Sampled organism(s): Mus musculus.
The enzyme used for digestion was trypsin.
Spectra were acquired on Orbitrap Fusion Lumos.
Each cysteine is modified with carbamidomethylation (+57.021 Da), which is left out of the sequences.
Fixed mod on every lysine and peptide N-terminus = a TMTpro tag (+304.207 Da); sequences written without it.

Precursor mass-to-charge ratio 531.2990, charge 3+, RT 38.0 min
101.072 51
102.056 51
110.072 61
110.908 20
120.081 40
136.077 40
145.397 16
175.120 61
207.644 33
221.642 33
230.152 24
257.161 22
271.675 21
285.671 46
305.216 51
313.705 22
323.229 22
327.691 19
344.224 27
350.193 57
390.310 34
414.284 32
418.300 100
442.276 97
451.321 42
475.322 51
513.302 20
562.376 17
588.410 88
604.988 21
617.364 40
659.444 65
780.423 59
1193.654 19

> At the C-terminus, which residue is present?
R (arginine).

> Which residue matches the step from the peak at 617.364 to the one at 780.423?
The gap comes to 163.059. The residue that fits is tyrosine (Y), residue mass 163.063.

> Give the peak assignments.
175.120: y1 +R
617.364: y5
780.423: y6 +Y
442.276: b1 +H
221.642: b1^2
285.671: b2^2 +Q
350.193: b3^2 +E
513.302: y4-17
414.284: a1
101.072: Imm-Q
102.056: Imm-E
110.072: Imm-H
136.077: Imm-Y
305.216: whole tag

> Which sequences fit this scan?
HQELYSLLER - 99%

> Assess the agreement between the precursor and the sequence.
By calculation the m/z is 531.2970, which means an error of +3.8 ppm.

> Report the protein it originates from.
Isoform 2 of MAU2 chromatid cohesion factor homolog (Mau2, Q9D2X5-2), residues 439 to 448.

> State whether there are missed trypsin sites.
No, none.